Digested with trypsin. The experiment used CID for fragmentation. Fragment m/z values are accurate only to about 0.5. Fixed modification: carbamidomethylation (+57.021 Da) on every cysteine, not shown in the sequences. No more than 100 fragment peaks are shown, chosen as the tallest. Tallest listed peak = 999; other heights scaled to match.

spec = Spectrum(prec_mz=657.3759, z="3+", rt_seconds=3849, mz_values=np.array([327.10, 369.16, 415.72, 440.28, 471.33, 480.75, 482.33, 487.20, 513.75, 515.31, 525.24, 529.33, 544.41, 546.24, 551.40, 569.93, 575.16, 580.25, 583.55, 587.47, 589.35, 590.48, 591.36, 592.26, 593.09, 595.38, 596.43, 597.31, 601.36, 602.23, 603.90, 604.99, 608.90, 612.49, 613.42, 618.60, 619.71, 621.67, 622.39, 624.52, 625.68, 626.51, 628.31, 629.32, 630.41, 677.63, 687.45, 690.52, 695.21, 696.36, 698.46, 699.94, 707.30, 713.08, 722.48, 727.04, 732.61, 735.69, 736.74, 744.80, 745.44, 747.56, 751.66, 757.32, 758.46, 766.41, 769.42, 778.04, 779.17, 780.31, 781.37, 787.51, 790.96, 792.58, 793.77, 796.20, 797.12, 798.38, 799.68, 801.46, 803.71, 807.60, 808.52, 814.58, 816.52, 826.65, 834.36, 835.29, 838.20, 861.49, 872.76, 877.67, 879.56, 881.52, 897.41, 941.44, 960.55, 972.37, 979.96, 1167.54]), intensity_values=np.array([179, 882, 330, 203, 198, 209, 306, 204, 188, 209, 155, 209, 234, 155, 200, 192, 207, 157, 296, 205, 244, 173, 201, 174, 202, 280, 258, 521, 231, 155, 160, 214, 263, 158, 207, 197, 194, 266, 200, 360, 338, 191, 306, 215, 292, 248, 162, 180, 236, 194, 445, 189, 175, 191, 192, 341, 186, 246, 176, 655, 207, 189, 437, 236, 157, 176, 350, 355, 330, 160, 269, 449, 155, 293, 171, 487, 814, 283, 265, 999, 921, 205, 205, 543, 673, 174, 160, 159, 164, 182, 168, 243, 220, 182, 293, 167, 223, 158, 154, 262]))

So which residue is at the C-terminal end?
The residue is arginine (R).

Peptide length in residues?
18 residues.

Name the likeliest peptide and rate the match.
VGHQLIVNVLQATDLPPR (confidence 99%)

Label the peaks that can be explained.
369.16 -> y3, 480.75 -> b9^2, 482.33 -> y4, 597.31 -> y5, 601.36 -> b11^2, 612.49 -> y11^2, 624.52 -> y17^3, 630.41 -> b6-18, 687.45 -> b13^2, 698.46 -> y6, 744.80 -> b14^2, 769.42 -> y7, 801.46 -> b15^2, 861.49 -> b8, 897.41 -> y8, 960.55 -> b9